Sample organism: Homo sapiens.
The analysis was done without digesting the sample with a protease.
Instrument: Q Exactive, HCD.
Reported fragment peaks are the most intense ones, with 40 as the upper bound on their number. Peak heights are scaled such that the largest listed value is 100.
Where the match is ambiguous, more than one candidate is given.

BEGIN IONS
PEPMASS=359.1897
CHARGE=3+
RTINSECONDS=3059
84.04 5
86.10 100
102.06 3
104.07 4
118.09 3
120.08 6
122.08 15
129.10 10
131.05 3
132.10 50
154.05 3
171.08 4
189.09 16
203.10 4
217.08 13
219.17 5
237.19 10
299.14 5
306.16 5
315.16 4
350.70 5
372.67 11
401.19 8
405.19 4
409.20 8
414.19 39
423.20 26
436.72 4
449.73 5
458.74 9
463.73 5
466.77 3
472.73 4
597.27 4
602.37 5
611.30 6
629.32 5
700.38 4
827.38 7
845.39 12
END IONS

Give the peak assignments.
y1 +L at 132.10 | b2 +SE at 217.08 | b5 +SHR at 597.27 | b5^2 at 299.14 | b6^2 +F at 372.67 | b7 +T at 845.39 | b7^2 at 423.20 | b8^2 +V at 472.73 | b7-H2O at 827.38 | b7-H2O^2 at 414.19 | b8-H2O^2 at 463.73 | a2 at 189.09 | E-H2O immonium at 84.04 | L/I immonium at 86.10 | E immonium at 102.06 | F immonium at 120.08

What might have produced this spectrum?
SESHRFTVL [almost certain]

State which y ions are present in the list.
y1.

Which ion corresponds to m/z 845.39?
That's b7 at m/z 845.39, in other words the first 7 residues (SESHRFT), charge 1+.

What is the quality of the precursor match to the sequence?
Theory gives m/z 359.1892; the error is then +1.4 ppm.